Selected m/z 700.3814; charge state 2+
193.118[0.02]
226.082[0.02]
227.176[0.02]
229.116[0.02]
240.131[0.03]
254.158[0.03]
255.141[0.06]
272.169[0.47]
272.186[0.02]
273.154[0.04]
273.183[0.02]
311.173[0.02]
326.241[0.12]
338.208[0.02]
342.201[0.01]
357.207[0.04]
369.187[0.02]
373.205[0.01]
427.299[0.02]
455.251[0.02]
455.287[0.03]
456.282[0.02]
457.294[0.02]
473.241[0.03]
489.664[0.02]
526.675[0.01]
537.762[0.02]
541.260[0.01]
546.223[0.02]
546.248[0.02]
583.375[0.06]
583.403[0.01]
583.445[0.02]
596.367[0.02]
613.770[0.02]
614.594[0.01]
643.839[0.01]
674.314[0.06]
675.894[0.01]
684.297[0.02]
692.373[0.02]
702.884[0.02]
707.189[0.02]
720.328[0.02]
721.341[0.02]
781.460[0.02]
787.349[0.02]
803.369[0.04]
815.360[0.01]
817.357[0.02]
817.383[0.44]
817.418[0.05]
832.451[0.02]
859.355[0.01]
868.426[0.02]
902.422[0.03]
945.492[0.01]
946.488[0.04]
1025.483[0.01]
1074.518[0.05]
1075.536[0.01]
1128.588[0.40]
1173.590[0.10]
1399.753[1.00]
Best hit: LLVEKPGEFDPR
Match confidence: 0.99
Next best: none
PTMs: none; Error: -1.8 ppm; Source protein: Fructose-1,6-bisphosphate aldolase (CCNA_03360, A0A0H3CBD8)
Fragment matches:
y2 272.169
y6 720.328
y7 817.383
y8 945.492
y8^2+ 473.241
y9 1074.518
y9^2+ 537.762
y10 1173.590
y11^2+ 643.839
b2 227.176
b3 326.241
b4 455.287
b5 583.375
b10 1128.588
y2-H2O 254.158
y2-NH3 255.141
y3-H2O 369.187
precursor 1399.753
internal-VE 229.116
internal-LVE 342.201

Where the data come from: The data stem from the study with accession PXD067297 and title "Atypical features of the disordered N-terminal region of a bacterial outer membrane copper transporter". The biological material was derived from Caulobacter vibrioides NA1000. Experimental condition: strain: NA1000; medium: PYE. The proteins were cleaved with trypsin. Mass spectrometer used: timsTOF Pro.